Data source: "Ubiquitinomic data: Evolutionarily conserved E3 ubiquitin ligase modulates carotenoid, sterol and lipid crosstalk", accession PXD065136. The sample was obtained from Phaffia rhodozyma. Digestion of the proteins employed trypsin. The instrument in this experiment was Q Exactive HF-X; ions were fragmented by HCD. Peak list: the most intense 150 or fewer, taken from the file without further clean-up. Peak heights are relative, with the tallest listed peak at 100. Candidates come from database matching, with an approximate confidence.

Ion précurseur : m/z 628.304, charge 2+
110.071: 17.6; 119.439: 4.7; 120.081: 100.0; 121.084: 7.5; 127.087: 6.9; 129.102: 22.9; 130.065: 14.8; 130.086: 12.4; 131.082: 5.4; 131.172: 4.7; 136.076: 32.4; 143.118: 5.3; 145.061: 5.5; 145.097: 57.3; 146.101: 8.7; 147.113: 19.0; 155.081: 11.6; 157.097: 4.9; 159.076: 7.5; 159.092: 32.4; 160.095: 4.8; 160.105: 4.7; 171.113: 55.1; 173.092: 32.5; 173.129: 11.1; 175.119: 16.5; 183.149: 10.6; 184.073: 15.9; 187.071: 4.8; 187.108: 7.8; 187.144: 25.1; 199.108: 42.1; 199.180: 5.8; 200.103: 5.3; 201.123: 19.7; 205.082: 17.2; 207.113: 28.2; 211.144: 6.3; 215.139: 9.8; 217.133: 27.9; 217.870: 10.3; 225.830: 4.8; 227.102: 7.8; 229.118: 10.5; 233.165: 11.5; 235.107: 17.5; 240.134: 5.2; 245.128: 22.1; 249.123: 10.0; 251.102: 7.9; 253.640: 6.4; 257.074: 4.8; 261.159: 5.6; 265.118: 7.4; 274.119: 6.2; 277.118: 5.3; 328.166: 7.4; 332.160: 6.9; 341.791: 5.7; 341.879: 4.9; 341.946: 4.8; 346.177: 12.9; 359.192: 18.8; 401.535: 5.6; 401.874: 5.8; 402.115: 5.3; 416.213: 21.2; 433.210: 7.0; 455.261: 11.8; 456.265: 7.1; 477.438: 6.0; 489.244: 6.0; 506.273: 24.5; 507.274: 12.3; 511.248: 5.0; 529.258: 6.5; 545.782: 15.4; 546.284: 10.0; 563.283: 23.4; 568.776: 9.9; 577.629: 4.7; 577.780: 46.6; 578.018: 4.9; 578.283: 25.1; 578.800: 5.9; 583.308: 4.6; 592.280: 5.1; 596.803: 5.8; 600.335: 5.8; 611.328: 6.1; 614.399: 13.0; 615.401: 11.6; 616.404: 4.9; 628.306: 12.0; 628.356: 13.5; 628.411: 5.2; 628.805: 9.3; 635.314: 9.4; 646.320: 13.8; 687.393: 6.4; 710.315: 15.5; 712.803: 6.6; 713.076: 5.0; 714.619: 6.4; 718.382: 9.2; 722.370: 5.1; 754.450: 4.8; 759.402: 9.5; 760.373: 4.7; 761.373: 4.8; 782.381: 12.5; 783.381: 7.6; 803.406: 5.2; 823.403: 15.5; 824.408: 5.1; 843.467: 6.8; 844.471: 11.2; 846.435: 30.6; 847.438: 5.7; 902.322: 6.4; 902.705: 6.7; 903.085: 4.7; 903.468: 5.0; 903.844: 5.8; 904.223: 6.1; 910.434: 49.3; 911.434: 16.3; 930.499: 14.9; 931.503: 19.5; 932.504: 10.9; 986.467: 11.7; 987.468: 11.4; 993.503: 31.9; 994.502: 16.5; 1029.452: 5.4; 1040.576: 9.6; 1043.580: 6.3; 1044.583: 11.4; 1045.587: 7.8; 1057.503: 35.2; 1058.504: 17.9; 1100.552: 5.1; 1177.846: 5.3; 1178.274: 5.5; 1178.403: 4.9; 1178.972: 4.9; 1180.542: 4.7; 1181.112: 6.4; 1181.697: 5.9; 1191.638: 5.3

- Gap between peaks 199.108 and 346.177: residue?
  The observed gap, 147.069, agrees with the residue mass of phenylalanine (F), 147.068.

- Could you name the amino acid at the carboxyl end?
  Lysine (K)

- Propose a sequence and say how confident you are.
  TPFSIM[Oxidation]FGPDK
Reliability: 0.99

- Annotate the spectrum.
  y1 (147.113) | y3 (359.192) | y4 (416.213) | y5 (563.283) | y6 (710.315) | y7 (823.403) | y8 (910.434) | y9 (1057.503) | y9 2+ (529.258) | y10 2+ (577.780) | b2 (199.108) | b3 (346.177) | b4 (433.210) | y1-H2O (129.102) | y1-NH3 (130.086) | y6-CH4SO (646.320) | y7-CH4SO (759.402) | y8-CH4SO (846.435) | y9-CH4SO (993.503) | y10-CH4SO 2+ (545.782) | y10-H2O 2+ (568.776) | b3-H2O (328.166) | a2 (171.113) | p 2+ (628.306) | int. PFS (332.160) | immonium F (120.081) | immonium F isotope (121.084) | y10-CH4SO 2+ isotope (546.284) | y10 2+ isotope (578.283) | p 2+ isotope (628.805) | y7 isotope (824.408) | y8-CH4SO isotope (847.438) | y8 isotope (911.434) | y9-CH4SO isotope (994.502) | y9 isotope (1058.504)
Further peaks fit a co-eluting peptide: TGNYRPAPEIFEPFSR [z=3] - b2 (159.076) | y1 (175.119) | y4 (506.273) | b5 (592.280) | y5 (635.314) | b7 (760.373) | y6 (782.381) | b9 (986.467)